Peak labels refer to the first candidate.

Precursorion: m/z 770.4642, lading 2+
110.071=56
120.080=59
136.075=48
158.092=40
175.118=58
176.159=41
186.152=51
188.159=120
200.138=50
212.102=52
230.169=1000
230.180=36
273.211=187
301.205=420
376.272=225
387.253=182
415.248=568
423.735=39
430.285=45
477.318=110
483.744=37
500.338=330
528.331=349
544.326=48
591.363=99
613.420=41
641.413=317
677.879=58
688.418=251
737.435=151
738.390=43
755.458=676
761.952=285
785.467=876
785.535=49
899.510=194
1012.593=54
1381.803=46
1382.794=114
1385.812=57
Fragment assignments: y1 at 376.272, y2 at 477.318, y3 at 591.363, y4 at 688.418, y5 at 785.467, y6 at 899.510, y7 at 1012.593, b1 at 301.205, b2 at 415.248, b3 at 528.331, b4 at 641.413, b5 at 755.458, a1 at 273.211, a2 at 387.253, a3 at 500.338, a4 at 613.420, parent-NH3^2 at 761.952, int(NP) at 212.102, whole tag at 230.169
Match: [+229.1629]-ANLLNPPNTK[+229.1629]
Estimated confidence: very high
PTMs: a TMT 6/10/11-plex tag on the N-terminus and a TMT 6/10/11-plex tag on K10
Molecular formula: C63[13C]8H120N16[15N]2O19
Calculated mass: 1538.9186 Da
Error: -3.1 ppm
Matched intensity: 83%
Bond coverage: 9 of 9
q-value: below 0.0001
Protein match: Protein VAC14 homolog (Vac14, Q80W92)
Order not fixed by the main ion series: none

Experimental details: Organisms in this study: Mus musculus and Rattus norvegicus. Proteolysis: trypsin. The instrument used was Q Exactive HF.